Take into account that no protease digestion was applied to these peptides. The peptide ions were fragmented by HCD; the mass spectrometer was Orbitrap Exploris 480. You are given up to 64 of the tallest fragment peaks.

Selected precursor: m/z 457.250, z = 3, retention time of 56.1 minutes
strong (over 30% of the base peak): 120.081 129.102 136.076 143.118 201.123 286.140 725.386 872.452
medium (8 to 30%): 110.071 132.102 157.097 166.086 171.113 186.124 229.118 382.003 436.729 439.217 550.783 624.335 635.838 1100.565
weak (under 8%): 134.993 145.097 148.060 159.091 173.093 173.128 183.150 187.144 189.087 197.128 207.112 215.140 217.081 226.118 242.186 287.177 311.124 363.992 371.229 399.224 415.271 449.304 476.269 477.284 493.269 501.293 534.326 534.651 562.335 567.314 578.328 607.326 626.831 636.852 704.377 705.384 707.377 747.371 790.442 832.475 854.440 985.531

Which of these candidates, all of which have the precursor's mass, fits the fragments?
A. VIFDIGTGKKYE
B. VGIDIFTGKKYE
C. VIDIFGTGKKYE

Best fit: B
Match counts for b and y ions: 7 for A, 15 for B and 7 for C.

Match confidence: confident, 99%
Annotated peaks:
120.081,Imm-F
129.102,a2
136.076,Imm-Y
143.118,int(GI-CO)
148.060,y1
157.097,b2
171.113,int(GI)
186.124,int(GK)
201.123,int(ID-CO)
229.118,int(ID)
242.186,a3
286.140,int(GID)
311.124,y2
399.224,int(GIDI)
436.729,y7²⁺
439.217,y3
477.284,int(GKKY)
493.269,y8²⁺
550.783,y9²⁺
567.314,y4
607.326,y10²⁺
624.335,y5
626.831,y11-H2O²⁺
635.838,y11²⁺
707.377,y6-H2O
725.386,y6
854.440,y7-H2O
872.452,y7
985.531,y8
1100.565,y9